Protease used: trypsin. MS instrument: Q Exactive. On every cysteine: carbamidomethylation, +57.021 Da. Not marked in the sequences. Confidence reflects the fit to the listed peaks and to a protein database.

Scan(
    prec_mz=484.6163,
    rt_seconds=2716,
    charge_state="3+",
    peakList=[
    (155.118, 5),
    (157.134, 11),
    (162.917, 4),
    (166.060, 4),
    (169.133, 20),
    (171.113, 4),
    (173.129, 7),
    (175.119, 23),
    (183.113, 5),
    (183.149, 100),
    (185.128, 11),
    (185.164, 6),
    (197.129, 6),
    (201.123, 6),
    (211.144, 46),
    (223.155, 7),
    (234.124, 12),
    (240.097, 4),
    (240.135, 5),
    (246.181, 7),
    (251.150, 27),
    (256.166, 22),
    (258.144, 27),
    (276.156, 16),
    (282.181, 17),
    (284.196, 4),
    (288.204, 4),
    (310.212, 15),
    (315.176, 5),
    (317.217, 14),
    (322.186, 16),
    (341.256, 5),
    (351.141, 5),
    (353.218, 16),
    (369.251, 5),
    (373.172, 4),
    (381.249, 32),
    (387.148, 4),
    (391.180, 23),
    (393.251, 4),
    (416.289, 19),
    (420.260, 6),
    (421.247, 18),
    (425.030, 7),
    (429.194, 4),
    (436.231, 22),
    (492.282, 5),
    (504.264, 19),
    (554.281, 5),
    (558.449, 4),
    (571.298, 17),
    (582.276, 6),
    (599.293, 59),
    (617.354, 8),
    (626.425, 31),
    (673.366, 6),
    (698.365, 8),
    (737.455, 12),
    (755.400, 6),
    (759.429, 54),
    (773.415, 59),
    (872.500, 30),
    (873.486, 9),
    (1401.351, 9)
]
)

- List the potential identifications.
  LHANYVQPIVAVK - 99%

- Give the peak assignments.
  599.293  b5
381.249  internal PIVA
626.425  y6
251.150  b2
436.231  b4
416.289  y4
571.298  a5
322.186  b3
310.212  internal PIV
317.217  y3
737.455  y7-NH3
698.365  b6
223.155  a2
246.181  y2
284.196  internal IVA